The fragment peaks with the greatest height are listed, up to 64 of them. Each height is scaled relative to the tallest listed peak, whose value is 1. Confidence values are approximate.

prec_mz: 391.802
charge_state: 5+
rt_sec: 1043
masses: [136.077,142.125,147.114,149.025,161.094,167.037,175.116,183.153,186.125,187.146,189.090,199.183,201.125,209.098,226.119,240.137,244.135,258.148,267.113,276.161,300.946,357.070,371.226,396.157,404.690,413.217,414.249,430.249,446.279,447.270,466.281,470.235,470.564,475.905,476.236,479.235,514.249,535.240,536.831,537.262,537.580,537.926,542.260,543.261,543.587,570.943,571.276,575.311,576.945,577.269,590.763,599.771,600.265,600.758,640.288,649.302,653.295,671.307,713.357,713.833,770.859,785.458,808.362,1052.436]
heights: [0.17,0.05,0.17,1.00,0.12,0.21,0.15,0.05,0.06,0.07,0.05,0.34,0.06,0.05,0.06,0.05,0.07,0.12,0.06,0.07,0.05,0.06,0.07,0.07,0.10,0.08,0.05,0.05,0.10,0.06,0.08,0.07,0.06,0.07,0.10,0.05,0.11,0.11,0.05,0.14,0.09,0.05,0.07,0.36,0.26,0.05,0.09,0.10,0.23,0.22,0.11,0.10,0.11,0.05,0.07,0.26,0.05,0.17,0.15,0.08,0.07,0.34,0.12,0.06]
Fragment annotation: 147.114 y(1) | 276.161 y(2) | 413.217 y(3) | 542.260 y(4) | 671.307 y(5) | 808.362 y(6) | 404.690 y(6) 2+ | 535.240 y(8) 2+ | 599.771 y(9) 2+ | 649.302 y(10) 2+ | 713.357 y(11) 2+ | 475.905 y(11) 3+ | 770.859 y(12) 2+ | 514.249 y(12) 3+ | 543.261 y(13) 3+ | 576.945 y(14) 3+ | 258.148 y(2)-H2O | 653.295 y(5)-H2O | 1052.436 y(8)-NH3 | 590.763 y(9)-H2O 2+ | 640.288 y(10)-H2O 2+ | 199.183 a(2) | 396.157 int(HEE) | 476.236 y(11) 3+ M+1
Likeliest peptide: LITSDKVENFHEEHEK (99%)
Formula: C85H131N23O30 | Theoretical neutral mass: 1953.9432 Da | Bonds covered: 13 of 15 | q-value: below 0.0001 | Protein match: Wings apart-like protein homolog (WAPL, Q7Z5K2) | Species: Homo sapiens | Order taken from the database: N9-F10

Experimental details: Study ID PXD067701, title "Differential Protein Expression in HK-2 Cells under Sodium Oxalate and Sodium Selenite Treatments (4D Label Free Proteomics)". Species sampled: Homo sapiens. Experimental condition: strain: HK-2; material: cells; treatment: sodium oxalate. Protease: trypsin. The peptide ions were fragmented by HCD; the mass spectrometer was Q Exactive.